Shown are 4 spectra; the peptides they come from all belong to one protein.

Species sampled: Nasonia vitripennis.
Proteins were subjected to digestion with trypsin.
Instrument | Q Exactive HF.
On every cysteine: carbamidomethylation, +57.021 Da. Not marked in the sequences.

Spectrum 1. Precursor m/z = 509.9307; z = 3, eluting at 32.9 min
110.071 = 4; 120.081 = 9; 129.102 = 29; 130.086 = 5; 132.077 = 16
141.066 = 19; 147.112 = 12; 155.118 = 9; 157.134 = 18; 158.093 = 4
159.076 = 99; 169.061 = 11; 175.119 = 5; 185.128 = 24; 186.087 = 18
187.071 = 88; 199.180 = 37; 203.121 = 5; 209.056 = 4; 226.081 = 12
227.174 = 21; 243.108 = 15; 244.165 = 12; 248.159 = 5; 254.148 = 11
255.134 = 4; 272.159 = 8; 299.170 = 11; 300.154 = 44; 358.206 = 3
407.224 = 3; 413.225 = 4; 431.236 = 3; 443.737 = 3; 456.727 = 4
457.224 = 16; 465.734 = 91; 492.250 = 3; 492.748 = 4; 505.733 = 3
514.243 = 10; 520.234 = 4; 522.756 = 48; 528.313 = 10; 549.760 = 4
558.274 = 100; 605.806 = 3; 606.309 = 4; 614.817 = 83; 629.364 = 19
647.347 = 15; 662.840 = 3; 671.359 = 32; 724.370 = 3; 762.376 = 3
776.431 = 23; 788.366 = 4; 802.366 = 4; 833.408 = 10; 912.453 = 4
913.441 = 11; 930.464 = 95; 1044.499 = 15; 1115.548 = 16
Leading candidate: DALLANPADRENTK 99%
Labelled peaks: 129.102 (y1-H2O), 130.086 (y1-NH3), 147.112 (y1), 157.134 (int. AL-CO), 158.093 (int. AN-CO), 159.076 (a2), 169.061 (b2-H2O), 185.128 (int. AL), 186.087 (int. AN), 187.071 (b2), 199.180 (int. LL-CO), 227.174 (int. LL), 248.159 (y2), 272.159 (a3), 299.170 (int. LAN), 300.154 (b3), 456.727 (y8-H2O(2+)), 457.224 (y8-NH3(2+)), 465.734 (y8(2+)), 514.243 (y9-NH3(2+)), 522.756 (y9(2+)), 549.760 (y10-NH3(2+)), 558.274 (y10(2+)), 605.806 (y11-H2O(2+)), 606.309 (y11-NH3(2+)), 614.817 (y11(2+)), 647.347 (y5), 662.840 (y12-NH3(2+)), 671.359 (y12(2+)), 762.376 (y6), 833.408 (y7), 912.453 (y8-H2O), 913.441 (y8-NH3), 930.464 (y8), 1044.499 (y9), 1115.548 (y10)

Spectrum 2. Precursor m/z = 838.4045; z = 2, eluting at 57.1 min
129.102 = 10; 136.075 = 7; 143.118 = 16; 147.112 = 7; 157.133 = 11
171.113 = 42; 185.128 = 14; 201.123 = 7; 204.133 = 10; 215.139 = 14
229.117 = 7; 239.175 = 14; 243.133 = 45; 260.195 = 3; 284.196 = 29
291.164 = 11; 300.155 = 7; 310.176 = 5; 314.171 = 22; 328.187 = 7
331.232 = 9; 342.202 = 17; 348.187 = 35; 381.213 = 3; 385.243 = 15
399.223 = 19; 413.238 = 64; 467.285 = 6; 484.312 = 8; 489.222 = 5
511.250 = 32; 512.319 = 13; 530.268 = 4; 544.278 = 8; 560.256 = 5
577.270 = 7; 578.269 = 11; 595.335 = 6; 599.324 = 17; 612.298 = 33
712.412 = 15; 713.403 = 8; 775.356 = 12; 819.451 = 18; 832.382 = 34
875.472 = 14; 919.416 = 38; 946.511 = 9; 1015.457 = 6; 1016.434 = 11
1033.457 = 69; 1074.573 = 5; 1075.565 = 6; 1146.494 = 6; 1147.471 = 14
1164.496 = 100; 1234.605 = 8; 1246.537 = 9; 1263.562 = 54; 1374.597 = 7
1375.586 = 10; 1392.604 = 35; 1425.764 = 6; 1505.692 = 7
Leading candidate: VAIEVMNSGYTYGSGK 99%
Labelled peaks: 129.102 (y1-H2O), 136.075 (immonium Y), 143.118 (a2), 147.112 (y1), 157.133 (int. AI-CO), 171.113 (b2), 185.128 (int. AI), 201.123 (int. EV-CO), 204.133 (y2), 215.139 (int. IE-CO), 229.117 (int. EV), 243.133 (int. IE), 284.196 (b3), 291.164 (y3), 314.171 (int. AIE), 342.202 (int. IEV), 348.187 (y4), 385.243 (a4), 413.238 (b4), 511.250 (y5), 612.298 (y6), 775.356 (y7), 832.382 (y8), 919.416 (y9), 1016.434 (y10-NH3), 1033.457 (y10), 1146.494 (y11-H2O), 1147.471 (y11-NH3), 1164.496 (y11), 1246.537 (y12-NH3), 1263.562 (y12), 1374.597 (y13-H2O), 1375.586 (y13-NH3), 1392.604 (y13), 1505.692 (y14)

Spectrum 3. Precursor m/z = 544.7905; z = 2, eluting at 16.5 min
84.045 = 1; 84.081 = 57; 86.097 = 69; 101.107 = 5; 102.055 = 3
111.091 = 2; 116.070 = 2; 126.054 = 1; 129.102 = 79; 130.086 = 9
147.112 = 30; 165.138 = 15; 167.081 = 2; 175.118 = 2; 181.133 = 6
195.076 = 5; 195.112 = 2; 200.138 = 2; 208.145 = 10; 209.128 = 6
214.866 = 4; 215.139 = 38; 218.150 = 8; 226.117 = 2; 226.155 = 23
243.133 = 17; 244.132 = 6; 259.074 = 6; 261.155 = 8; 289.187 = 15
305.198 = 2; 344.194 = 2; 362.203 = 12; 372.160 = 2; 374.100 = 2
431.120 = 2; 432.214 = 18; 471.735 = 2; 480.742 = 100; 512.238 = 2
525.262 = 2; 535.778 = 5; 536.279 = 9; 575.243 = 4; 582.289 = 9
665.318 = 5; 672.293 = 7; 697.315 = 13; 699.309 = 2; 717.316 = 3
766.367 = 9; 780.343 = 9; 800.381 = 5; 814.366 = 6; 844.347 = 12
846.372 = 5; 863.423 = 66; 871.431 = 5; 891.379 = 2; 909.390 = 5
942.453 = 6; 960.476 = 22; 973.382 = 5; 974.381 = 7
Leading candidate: KPPTFNDAAK 99%
Labelled peaks: 84.081 (immonium K-NH3), 101.107 (a1), 129.102 (y1-H2O), 130.086 (y1-NH3), 147.112 (y1), 195.112 (int. PP), 200.138 (y2-H2O), 208.145 (b2-H2O), 209.128 (b2-NH3), 218.150 (y2), 226.155 (b2), 289.187 (y3), 305.198 (b3-H2O), 432.214 (y8(2+)), 471.735 (b9(2+)), 480.742 (y9(2+)), 535.778 (parent-H2O(2+)), 536.279 (parent-NH3(2+)), 575.243 (int. PTFND), 665.318 (y6), 672.293 (int. PPTFND), 766.367 (y7), 800.381 (b7), 863.423 (y8), 871.431 (b8), 942.453 (b9), 960.476 (y9)
Apparently also in the isolation window: IEM[Oxidation]DGYTNK, charge 2, m/z 543.74; its peaks: 243.133 (b2), 261.155 (y2), 362.203 (y3), 525.262 (y4), 582.289 (y5), 697.315 (y6), 844.347 (y7)

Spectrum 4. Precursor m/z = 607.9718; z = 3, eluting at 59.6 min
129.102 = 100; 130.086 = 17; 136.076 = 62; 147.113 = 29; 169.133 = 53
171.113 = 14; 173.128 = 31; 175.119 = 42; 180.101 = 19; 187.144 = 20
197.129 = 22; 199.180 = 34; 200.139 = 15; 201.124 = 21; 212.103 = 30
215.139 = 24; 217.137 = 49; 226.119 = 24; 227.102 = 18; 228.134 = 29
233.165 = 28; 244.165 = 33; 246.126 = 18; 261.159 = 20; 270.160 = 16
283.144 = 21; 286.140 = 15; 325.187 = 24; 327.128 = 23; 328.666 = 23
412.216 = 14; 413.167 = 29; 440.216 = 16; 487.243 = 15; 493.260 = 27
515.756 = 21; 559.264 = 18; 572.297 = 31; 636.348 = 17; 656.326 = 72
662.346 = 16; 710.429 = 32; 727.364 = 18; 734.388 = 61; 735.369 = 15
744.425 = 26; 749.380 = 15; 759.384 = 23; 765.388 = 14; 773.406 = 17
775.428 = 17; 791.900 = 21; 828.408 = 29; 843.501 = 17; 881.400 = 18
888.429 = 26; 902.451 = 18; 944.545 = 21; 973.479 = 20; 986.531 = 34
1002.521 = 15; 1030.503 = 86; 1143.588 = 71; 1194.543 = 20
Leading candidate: IFYEQAEITAPEGEPK 90%
Labelled peaks: 129.102 (y1-H2O), 130.086 (y1-NH3), 136.076 (immonium Y), 147.113 (y1), 233.165 (a2), 244.165 (y2), 261.159 (b2), 328.666 (y6(2+)), 412.216 (y4-H2O), 413.167 (int. PEGE), 559.264 (y5), 656.326 (y6), 727.364 (y7), 828.408 (y8), 881.400 (b7)

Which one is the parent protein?
ATP synthase subunit gamma (100115633, A0A7M6UG97).

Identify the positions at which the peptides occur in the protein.
IFYEQAEITAPEGEPK (73-88), DALLANPADRENTK (114-127), KPPTFNDAAK (157-166), VAIEVMNSGYTYGSGK (167-182).

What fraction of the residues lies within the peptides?
The coverage comes to 56 of 296 residues, or 19%.